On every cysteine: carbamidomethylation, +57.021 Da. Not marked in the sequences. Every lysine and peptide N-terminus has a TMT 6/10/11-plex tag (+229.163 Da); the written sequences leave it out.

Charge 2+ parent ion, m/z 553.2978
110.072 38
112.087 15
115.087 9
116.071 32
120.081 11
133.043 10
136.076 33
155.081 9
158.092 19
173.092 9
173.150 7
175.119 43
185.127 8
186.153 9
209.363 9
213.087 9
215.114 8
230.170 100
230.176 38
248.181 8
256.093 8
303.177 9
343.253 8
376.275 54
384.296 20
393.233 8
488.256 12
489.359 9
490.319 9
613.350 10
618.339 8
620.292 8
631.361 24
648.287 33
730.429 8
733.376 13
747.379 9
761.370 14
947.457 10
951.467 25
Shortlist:
#1 EECLLGR (99%)
Precursor mass error: +0.9 ppm | Matched intensity: 40% | Cleavages seen: 5 of 6 | Species: Homo sapiens | Neutral mass: 1104.581 Da | Residues the ladder does not order: L5-G6
Peak identities:
110.072 38 ?
112.087 15 imm. R-NH3
115.087 9 ?
116.071 32 ?
120.081 11 ?
133.043 10 imm. C(cam)
136.076 33 ?
155.081 9 ?
158.092 19 y1-NH3
173.092 9 ?
173.150 7 ?
175.119 43 y1
185.127 8 ?
186.153 9 ?
209.363 9 ?
213.087 9 ?
215.114 8 y2-NH3
230.170 100 intact tag
230.176 38 ?
248.181 8 ?
256.093 8 ?
303.177 9 ?
343.253 8 ?
376.275 54 ?
384.296 20 ?
393.233 8 ?
488.256 12 b2
489.359 9 ?
490.319 9 ?
613.350 10 ?
618.339 8 y5
620.292 8 a3
631.361 24 ?
648.287 33 b3
730.429 8 ?
733.376 13 a4
747.379 9 y6
761.370 14 b4
947.457 10 ?
951.467 25 ?

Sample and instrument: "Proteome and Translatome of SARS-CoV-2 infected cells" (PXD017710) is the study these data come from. Organism: Homo sapiens. Methanol/chloroform precipitation, urea lysis, LysC/trypsin digestion, C18 SepPak desalting, TMT labelling, pooling, high-pH reversed-phase fractionation (8 fractions); Q Exactive HF. The sample: run type: fraction series; material: cells; fraction: 2. Digestion protease: trypsin. These are HCD spectra acquired on Q Exactive HF.